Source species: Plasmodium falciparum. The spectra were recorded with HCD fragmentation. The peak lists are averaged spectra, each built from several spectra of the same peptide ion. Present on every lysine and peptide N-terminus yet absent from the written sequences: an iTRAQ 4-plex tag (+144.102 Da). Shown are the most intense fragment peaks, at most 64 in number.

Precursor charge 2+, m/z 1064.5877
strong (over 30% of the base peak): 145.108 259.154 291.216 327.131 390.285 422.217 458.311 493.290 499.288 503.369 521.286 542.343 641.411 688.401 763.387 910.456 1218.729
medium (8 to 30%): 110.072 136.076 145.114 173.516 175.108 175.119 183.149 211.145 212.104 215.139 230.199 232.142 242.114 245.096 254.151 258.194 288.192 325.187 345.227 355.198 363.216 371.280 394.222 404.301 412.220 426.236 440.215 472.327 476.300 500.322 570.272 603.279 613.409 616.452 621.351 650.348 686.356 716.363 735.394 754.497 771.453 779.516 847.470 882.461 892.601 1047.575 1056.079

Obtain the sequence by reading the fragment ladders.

A precursor at m/z 1064.5877 with charge 2+ means a neutral mass of 2127.161 Da.

y ladder (C-terminus first), start = water + proton (19.018):
y1 291.216: +272.198 = K(+144.10)
y2 390.285: +99.069 = V
y3 503.369: +113.084 = L/I
y4 616.452: +113.083 = L/I
y5 779.516: +163.064 = Y
y6 892.601: +113.085 = L/I
y ion 1218.729: +326.128 = perhaps Y + Y
Intact peptide (MH+) less the final y ion: 909.44 = residues not identified by this step

The b ions, taken from the N-terminus, build up from a proton (1.007):
b1 259.154: +258.147 = N with the terminal +144.10
b2 422.217: +163.063 = Y
b3 521.286: +99.069 = V
b5 763.387: +242.101 = a gap that fits N + Q (order open)
b6 910.456: +147.069 = F

From these steps alone: NYV[gap 242.101]F[gap 326.128]LYLLVK. Each L may be isoleucine.

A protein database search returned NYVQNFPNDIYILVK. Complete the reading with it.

Gap 242.101 -> QN (242.102)
Gap 326.128 -> PND (326.123)
Total: 2127.161 Da calculated, 2127.161 Da from the precursor.

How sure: 99%
What each peak is:
- y1, 291.22
- b3, 521.29
- b2, 422.22
- b5, 763.39
- b6, 910.46
- y3, 503.37
- y2, 390.29
- b1, 259.15
- internal PND, 327.13
- y9, 1218.73
- whole tag, 145.11
- a3, 493.29
- Imm-Y, 136.08
- y4, 616.45
- y5, 779.52
- a2, 394.22
- internal PNDI, 440.22
- internal PN, 212.10
- a6, 882.46
- internal PNDIY, 603.28
- y6, 892.60
- internal PNDIYI, 716.36
- prec-NH3²⁺, 1056.08
- a5, 735.39